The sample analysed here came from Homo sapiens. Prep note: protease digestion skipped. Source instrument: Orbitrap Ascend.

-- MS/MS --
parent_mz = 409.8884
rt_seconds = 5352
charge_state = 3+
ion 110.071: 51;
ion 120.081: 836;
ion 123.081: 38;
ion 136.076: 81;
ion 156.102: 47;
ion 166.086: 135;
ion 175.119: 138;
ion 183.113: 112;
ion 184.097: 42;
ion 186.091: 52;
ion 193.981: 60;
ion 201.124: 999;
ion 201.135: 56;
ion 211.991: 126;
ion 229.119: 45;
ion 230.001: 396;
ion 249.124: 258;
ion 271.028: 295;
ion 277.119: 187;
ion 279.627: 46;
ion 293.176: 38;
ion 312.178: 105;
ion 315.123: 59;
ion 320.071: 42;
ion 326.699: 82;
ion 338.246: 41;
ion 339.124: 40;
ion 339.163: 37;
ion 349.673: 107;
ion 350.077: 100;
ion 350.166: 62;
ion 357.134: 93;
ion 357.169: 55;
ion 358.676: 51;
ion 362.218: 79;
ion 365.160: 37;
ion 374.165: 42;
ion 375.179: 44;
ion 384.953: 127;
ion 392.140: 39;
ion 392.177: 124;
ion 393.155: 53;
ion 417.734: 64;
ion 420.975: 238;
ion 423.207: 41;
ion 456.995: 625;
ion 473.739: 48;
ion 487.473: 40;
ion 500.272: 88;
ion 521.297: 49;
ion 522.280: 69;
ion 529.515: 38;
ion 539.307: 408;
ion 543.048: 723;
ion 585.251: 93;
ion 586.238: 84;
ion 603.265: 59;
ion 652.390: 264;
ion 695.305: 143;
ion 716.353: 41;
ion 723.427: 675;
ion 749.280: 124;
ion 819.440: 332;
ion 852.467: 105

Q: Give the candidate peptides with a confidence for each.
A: DLFEALQVHR, probability 0.99

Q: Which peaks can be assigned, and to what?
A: 110.071 = imm. H | 120.081 = imm. F | 175.119 = y1 | 201.124 = a2 | 229.119 = b2 | 249.124 = FE-CO internal | 277.119 = FE internal | 312.178 = y2 | 326.699 = y5²⁺ | 362.218 = y6²⁺ | 417.734 = y7-H2O²⁺ | 500.272 = y8²⁺ | 521.297 = y4-H2O | 522.280 = y4-NH3 | 539.307 = y4 | 652.390 = y5 | 723.427 = y6 | 852.467 = y7

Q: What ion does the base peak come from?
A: mz=201.124; ion=a2; description=the first 2 residues (DL), charge 1+, minus CO